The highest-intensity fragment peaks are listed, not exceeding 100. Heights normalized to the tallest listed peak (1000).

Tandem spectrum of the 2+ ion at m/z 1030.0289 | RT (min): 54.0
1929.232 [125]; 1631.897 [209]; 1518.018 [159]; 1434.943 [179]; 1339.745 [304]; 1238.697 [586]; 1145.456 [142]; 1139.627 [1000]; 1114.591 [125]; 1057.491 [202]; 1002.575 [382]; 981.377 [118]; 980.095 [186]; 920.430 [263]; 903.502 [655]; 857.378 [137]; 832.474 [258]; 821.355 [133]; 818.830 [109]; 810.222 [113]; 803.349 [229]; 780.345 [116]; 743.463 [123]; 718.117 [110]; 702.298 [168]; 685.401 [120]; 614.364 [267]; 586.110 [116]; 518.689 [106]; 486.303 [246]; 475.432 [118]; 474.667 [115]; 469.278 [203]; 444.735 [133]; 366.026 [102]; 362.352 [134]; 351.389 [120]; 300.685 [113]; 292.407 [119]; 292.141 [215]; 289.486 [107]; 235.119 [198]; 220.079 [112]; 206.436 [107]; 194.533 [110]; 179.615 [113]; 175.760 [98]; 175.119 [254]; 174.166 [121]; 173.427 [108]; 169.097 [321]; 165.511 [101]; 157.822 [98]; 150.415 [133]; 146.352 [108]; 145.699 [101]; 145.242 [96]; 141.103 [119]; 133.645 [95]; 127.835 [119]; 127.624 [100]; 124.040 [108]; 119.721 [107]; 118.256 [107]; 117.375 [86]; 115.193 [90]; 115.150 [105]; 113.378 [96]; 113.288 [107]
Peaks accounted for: {"y(11)": 1139.627, "y(9)": 903.502, "y(12)": 1238.697, "y(10)": 1002.575, "b(2)": 169.097, "y(13)": 1339.745, "y(6)": 614.364, "b(9)": 920.430, "y(8)": 832.474, "y(1)": 175.119, "y(4)": 486.303, "b(8)-H2O": 803.349, "internal-GPH": 292.141, "y(4)-NH3": 469.278, "b(10)": 1057.491, "internal-PH": 235.119, "b(7)-H2O": 702.298, "b(8)": 821.355, "y(7)": 685.401, "a(2)": 141.103}
Peptide matches:
* PAMEGPHTVHVAFAGAPITR	0.99
Theoretical neutral mass: 2058.0469 Da | Precursor error: -1.8 ppm | Matched intensity: 52% | Backbone bonds with an ion: 11 of 19 | Protein match: Filamin-C (FLNC, Q14315) | Location: 442-461 | Measured neutral mass: 2058.043 Da

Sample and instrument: Species of origin: Homo sapiens. Recorded for this sample: clinical group: histologically normal; time: adult; material: heart; extract: basic reversed-phase peptide fractionation; method: basic reversed-phase fractionation, LTQ Orbitrap Elite; fraction: 21. Proteins were cut into peptides with trypsin. MS/MS fragmentation: HCD.